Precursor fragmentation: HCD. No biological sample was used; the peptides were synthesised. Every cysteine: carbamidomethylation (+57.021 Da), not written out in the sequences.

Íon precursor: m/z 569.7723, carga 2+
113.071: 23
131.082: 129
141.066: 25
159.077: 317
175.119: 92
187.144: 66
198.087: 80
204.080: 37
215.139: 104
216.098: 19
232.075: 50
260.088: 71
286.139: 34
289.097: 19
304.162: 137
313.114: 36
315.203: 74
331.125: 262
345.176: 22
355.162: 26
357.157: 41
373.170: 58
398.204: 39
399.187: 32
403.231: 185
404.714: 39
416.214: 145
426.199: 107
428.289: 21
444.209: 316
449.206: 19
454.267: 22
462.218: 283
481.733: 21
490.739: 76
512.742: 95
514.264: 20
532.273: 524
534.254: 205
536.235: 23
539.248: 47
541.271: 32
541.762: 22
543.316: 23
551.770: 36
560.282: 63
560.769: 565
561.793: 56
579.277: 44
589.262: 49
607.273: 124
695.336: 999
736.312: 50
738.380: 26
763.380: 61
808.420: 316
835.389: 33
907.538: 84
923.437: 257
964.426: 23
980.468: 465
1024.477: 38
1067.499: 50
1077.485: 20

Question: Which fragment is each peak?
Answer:
175.119	y1
304.162	y2
403.231	y3
532.273	y4
695.336	y5
808.420	y6
404.714	y6++
980.468	y8
490.739	y8++
1067.499	y9
534.254	y9++
159.077	b2
216.098	b3
331.125	b4
444.209	b5
607.273	b6
736.312	b7
835.389	b8
964.426	b9
514.264	y4-H2O
481.733	y8-H2O++
141.066	b2-H2O
198.087	b3-H2O
313.114	b4-H2O
426.199	b5-H2O
589.262	b6-H2O
131.082	a2
416.214	a5
579.277	a6
560.769	precursor-H2O++
260.088	int SGD
286.139	int GDL
373.170	int SGDL
449.206	int GDLY

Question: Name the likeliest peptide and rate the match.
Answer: ASGDLYEVER, probability 99%
Looks chimeric with: ITCGYDLPAK, charge 2, m/z 569.28; its peaks: b2 215.139, y3 315.203, y4 428.289, y5 543.316, y9 1024.477